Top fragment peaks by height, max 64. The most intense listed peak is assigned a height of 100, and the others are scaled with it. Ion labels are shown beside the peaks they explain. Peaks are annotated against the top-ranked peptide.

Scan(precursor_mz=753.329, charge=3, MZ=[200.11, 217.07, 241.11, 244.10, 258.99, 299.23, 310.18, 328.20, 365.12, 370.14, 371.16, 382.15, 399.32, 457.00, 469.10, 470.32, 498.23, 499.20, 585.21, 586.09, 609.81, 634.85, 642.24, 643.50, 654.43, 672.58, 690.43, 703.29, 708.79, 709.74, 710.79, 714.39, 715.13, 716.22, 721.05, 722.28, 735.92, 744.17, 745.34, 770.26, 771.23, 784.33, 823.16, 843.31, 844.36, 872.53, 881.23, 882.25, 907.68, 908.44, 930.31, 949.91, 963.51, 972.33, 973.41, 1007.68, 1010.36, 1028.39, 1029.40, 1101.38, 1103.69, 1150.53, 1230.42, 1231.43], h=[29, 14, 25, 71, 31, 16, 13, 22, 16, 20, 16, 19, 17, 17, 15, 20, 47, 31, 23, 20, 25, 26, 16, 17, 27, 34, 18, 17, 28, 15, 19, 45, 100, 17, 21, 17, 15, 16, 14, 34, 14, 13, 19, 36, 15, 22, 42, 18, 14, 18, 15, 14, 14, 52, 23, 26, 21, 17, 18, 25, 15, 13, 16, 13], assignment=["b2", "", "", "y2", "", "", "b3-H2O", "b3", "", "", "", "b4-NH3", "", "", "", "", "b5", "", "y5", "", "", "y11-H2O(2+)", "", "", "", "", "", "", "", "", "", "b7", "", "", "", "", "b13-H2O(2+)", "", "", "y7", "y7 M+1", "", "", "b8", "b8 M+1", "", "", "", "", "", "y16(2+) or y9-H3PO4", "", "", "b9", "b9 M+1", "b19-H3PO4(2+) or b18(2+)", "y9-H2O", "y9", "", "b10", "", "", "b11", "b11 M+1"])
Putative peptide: KAQAVSEEEEEEEGKS[+79.9663]SSPK
ID confidence: 50%
Competing matches: KAQAVSEEEEEEEGKSSS[+79.9663]PK (45%); KAQAVSEEEEEEEGKSS[+79.9663]SPK (5%)
Too few site-determining ions to place the modification firmly.
Protein match: ATP-dependent RNA helicase DDX24 (DDX24, Q9GZR7)
Residues: 77-96
Organism: Homo sapiens

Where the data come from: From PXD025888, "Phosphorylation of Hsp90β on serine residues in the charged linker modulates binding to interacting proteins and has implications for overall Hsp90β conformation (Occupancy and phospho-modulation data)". The sample material stems from Homo sapiens. The instrument was Orbitrap Fusion. Fragment tolerance: 0.5 m/z.